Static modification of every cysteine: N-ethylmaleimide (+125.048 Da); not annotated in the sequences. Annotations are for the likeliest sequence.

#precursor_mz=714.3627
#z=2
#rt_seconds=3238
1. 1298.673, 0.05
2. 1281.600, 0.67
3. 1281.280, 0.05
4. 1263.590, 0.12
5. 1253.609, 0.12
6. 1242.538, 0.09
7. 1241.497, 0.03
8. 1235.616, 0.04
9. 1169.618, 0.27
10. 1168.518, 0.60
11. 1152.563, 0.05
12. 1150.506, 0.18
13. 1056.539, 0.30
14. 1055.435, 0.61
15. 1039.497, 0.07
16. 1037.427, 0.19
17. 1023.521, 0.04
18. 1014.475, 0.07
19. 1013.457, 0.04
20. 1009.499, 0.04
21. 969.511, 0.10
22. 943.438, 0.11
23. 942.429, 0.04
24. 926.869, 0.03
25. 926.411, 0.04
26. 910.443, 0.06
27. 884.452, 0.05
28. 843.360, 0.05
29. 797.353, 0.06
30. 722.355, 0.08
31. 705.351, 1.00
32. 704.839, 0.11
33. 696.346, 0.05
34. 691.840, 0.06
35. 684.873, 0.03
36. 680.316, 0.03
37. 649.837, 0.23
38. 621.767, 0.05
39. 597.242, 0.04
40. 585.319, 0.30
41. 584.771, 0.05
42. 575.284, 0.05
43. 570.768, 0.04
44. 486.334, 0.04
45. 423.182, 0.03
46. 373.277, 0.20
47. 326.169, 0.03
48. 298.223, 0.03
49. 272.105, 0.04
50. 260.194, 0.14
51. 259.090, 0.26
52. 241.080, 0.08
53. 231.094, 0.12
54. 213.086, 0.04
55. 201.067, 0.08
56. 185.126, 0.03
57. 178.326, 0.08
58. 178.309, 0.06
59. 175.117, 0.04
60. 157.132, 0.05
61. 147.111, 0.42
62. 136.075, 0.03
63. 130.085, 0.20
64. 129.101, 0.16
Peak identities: 147.111 y1+ | 260.194 y2+ | 373.277 y3+ | 969.511 y7+ | 1056.539 y8+ | 1169.618 y9+ | 585.319 y9++ | 1298.673 y10+ | 649.837 y10++ | 259.090 b2+ | 843.360 b6+ | 1055.435 b8+ | 1168.518 b9+ | 1281.600 b10+ | 129.101 y1-H2O+ | 130.085 y1-NH3+ | 241.080 b2-H2O+ | 1037.427 b8-H2O+ | 1150.506 b9-H2O+ | 1263.590 b10-H2O+ | 231.094 a2+ | 1253.609 a10+ | 705.351 precursor-H2O++ | 213.086 int PD | 326.169 int PDL | 597.242 int CRPD
Top hit: EELSCRPDLIK (0.98)
Error: -1.2 ppm
Matched intensity: 77%
Backbone bonds with an ion: 8 of 10
Residues the ladder does not order: C5-R6, P7-D8

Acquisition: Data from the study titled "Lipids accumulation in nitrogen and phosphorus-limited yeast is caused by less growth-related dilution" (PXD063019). The study covers Yarrowia lipolytica and Rhodotorula toruloides. The sample: strain: IFO0880; material: cells; method: label-free data-dependent acquisition, Orbitrap Fusion Lumos. The digestion used trypsin. The spectra were recorded with HCD fragmentation.